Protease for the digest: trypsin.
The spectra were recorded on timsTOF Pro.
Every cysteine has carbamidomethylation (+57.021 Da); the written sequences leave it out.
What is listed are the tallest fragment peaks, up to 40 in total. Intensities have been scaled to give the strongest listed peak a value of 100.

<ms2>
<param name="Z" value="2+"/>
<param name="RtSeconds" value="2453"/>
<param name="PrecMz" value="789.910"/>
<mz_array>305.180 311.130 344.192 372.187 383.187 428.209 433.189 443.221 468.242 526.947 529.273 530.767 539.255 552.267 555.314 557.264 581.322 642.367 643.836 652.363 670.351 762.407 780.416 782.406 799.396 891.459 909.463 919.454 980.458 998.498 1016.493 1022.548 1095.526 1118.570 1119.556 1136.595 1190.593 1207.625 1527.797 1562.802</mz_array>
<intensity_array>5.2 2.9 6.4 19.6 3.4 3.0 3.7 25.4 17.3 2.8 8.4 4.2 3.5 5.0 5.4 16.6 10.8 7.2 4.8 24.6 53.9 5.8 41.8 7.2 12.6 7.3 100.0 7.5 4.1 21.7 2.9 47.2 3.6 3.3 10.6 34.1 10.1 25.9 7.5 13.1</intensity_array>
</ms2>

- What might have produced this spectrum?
  [Gln->pyro-Glu]-QFIANLEQALYASK (very strong, 99%)

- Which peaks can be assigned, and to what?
  - y3, 305.180
- a3, 344.192
- b3, 372.187
- int. ANLE, 428.209
- b4, 443.221
- y4, 468.242
- a5, 529.273
- b5-H2O, 539.255
- b5, 557.264
- y5, 581.322
- y6, 652.363
- b6, 670.351
- y7-H2O, 762.407
- y7, 780.416
- b7, 799.396
- y8-H2O, 891.459
- y8, 909.463
- b9-H2O, 980.458
- b9, 998.498
- y9, 1022.548
- y10-H2O, 1118.570
- y10-NH3, 1119.556
- y10, 1136.595
- y11-NH3, 1190.593
- y11, 1207.625

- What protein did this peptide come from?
  6-phosphogluconate dehydrogenase, decarboxylating (PDIGIT_LOCUS8259, A0A9W4XRT0), residues 321 to 334.

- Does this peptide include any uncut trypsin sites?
  None were missed.

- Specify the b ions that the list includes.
  b3, b4, b5, b6, b7 and b9.